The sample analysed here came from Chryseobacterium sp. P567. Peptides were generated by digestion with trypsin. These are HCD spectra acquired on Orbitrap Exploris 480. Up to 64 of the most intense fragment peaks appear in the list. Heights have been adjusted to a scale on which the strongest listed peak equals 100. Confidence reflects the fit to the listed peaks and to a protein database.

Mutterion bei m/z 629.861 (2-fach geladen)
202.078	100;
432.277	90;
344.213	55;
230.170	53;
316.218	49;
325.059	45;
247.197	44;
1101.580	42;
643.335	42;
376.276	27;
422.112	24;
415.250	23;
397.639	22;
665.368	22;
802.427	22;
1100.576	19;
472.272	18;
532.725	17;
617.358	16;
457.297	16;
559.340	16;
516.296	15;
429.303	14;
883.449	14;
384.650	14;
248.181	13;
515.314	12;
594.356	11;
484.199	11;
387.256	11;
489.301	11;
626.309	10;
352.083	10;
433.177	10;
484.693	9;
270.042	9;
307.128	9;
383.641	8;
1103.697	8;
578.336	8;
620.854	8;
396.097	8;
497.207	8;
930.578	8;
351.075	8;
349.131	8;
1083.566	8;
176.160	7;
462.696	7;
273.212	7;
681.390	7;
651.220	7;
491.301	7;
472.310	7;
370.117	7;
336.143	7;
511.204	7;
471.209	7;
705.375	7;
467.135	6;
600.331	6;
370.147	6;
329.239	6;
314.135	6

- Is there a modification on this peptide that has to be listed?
  Yes, a TMT 6/10/11-plex tag on the N-terminus and a TMT 6/10/11-plex tag on K7.

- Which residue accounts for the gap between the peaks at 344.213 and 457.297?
  The gap amounts to 113.084; the matching residue is leucine or isoleucine (L/I) at residue mass 113.084.

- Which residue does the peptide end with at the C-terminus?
  K = lysine.

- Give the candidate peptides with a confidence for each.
  (tmt)-NIHSSDK(tmt) (confidence 0.99)

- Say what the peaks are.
  b1: 344.213
intact tag: 230.170
a1: 316.218
y1: 376.276
y4: 665.368
y5: 802.427
b2: 457.297
a2: 429.303
b6: 883.449
b3: 594.356
y3: 578.336
precursor-18^2: 620.854
b4: 681.390
y2: 491.301

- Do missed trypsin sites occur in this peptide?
  None present.

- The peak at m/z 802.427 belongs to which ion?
  Assignment for m/z 802.427: y5, i.e. the last 5 residues (HSSDK), charge 1+.

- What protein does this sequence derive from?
  Nucleotidyltransferase family protein (EG352_13875, A0AAD1DVU4, Chryseobacterium indologenes), residues 147 to 153; number of other genes with the same peptide: 3.

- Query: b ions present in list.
  b1, b2, b3, b4 and b6.